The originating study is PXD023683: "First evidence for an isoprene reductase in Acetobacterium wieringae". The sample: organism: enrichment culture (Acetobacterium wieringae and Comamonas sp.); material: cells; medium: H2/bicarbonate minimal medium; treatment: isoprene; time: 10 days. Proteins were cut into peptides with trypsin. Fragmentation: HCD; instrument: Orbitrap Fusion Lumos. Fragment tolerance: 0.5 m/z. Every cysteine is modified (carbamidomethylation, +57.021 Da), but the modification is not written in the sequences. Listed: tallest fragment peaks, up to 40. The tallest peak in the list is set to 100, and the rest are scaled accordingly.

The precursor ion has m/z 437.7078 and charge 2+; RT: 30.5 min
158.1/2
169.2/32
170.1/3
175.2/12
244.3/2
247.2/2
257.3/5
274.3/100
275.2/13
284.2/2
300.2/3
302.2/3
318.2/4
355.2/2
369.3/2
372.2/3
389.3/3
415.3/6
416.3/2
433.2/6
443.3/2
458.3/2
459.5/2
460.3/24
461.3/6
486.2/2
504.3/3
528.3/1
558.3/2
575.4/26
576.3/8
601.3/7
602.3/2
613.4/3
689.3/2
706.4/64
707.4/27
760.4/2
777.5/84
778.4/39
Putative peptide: PAMDADVR
Estimated confidence: 0.99
PTMs: none
Chemical formula: C35H59N11O13S
Theoretical neutral mass: 873.4015 Da
Mass error: -0.5 ppm
Share of listed intensity explained: 89%
Bond coverage: 7 of 7
Specificity: one end was not made by the enzyme
Order not shown by the fragments: none
Identified fragments:
mz,ion
158.1,y1-NH3
169.2,b2
175.2,y1
257.3,y2-NH3
274.3,y2
300.2,b3
372.2,y3-NH3
389.3,y3
415.3,b4
416.3,b4+i
443.3,y4-NH3
460.3,y4
461.3,y4+i
486.2,b5
575.4,y5
576.3,y5+i
601.3,b6
602.3,b6+i
706.4,y6
707.4,y6+i
760.4,y7-NH3
777.5,y7
778.4,y7+i